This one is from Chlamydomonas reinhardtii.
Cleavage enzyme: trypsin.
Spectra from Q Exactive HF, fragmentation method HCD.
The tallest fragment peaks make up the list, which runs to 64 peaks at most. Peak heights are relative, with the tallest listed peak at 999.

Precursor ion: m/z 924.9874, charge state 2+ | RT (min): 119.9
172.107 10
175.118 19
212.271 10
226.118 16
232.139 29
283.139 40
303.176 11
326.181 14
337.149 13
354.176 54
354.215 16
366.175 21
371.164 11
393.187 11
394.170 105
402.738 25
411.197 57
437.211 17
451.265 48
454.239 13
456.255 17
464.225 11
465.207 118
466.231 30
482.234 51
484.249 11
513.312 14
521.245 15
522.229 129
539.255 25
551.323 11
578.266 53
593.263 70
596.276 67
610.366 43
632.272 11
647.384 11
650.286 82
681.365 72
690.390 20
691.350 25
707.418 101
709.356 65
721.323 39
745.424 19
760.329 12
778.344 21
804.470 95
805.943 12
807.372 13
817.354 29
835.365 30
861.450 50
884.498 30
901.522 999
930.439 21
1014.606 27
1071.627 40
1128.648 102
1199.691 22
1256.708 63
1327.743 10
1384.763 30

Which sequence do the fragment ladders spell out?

Precursor m/z 924.9874 at 2+ works out to 1847.960 Da neutral mass.

Take water plus a proton (19.018) as the start and read the y series from the C-terminus:
y1 175.118: +156.100 = R
y2 232.139: +57.021 = G
y3 303.176: +71.037 = A
y5 513.312: +210.136 = a gap (could be L/I + P, in either order)
y6 610.366: +97.054 = P
y7 707.418: +97.052 = P
y8 804.470: +97.052 = P
y9 901.522: +97.052 = P
y10 1014.606: +113.084 = L/I
y11 1071.627: +57.021 = G
y12 1128.648: +57.021 = G
y13 1199.691: +71.043 = A
y14 1256.708: +57.017 = G
y15 1327.743: +71.035 = A
y16 1384.763: +57.020 = G
The last y ion falls 464.20 short of MH+, which corresponds to an unassigned stretch

From a start of one proton (1.007), the b ions read from the N-terminal end:
b 337.149: +336.142 = an unassigned stretch
b 394.170: +57.021 = G
b 465.207: +71.037 = A
b 522.229: +57.022 = G
b 593.263: +71.034 = A
b 650.286: +57.023 = G
b 721.323: +71.037 = A
b 778.344: +57.021 = G
b 835.365: +57.021 = G

Combined: {336.142}GAGAGAGGLPPPP{210.136}AGR. These steps give only the mass of each gap. Each L may be isoleucine.

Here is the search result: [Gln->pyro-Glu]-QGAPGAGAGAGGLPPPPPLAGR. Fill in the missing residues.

- [Gln->pyro-Glu]-QGAP: calculated 336.143, observed 336.142
- PL: calculated 210.137, observed 210.136
The peptide's calculated mass is 1847.964 Da.

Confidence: 99%
Fragment ions: y1 175.12, int. GAP 226.12, y2 232.14, int. GAPG 283.14, y3 303.18, b4 337.15, int. PGAGA 354.18, a5 366.18, b5 394.17, int. PGAGAG 411.20, a6 437.21, b6 465.21, y5 513.31, b7 522.23, b8 593.26, y6 610.37, b9-H2O 632.27, b9 650.29, y7-NH3 690.39, y7 707.42, b10 721.32, b11-H2O 760.33, b11 778.34, y8 804.47, a12 807.37, b12-H2O 817.35, b12 835.37, y9-NH3 884.50, y9 901.52, b13-H2O 930.44, y10 1014.61, y11 1071.63, y12 1128.65, y13 1199.69, y14 1256.71, y15 1327.74, y16 1384.76